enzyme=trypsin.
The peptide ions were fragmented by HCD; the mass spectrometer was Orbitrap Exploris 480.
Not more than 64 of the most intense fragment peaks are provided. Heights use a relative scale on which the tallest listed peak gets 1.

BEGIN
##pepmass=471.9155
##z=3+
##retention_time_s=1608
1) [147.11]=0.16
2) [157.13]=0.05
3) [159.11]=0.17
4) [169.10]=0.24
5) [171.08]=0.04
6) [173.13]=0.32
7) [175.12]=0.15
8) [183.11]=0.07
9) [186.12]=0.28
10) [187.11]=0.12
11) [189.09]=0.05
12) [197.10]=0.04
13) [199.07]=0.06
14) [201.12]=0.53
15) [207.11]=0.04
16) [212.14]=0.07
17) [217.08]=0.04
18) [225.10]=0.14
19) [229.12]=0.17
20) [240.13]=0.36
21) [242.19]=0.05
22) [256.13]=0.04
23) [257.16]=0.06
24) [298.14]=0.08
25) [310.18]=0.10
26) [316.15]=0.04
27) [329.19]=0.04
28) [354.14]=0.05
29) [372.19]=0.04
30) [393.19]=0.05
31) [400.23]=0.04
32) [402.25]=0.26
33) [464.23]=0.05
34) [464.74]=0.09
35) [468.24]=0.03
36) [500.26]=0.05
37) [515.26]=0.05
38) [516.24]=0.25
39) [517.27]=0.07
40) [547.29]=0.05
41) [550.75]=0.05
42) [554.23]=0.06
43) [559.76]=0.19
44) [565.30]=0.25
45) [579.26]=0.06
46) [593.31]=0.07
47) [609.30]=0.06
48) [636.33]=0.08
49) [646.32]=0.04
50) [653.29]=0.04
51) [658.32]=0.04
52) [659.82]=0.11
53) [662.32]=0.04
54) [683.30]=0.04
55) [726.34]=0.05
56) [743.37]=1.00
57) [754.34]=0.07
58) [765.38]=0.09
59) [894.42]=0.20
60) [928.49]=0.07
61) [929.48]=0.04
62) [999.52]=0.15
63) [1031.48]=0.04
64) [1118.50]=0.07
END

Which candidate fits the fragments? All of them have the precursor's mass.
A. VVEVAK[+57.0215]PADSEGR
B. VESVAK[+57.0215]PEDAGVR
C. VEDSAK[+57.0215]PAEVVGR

B, that is, VESVAK[+57.0215]PEDAGVR.

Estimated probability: 90%
Labelled peaks:
175.12 → y1
402.25 → y4
517.27 → y5
646.32 → y6
743.37 → y7
372.19 → y7²⁺
928.49 → y8
464.74 → y8²⁺
999.52 → y9
500.26 → y9²⁺
593.31 → y11²⁺
229.12 → b2
316.15 → b3
257.16 → y2-NH3
726.34 → y7-NH3
298.14 → b3-H2O
468.24 → b5-H2O
201.12 → a2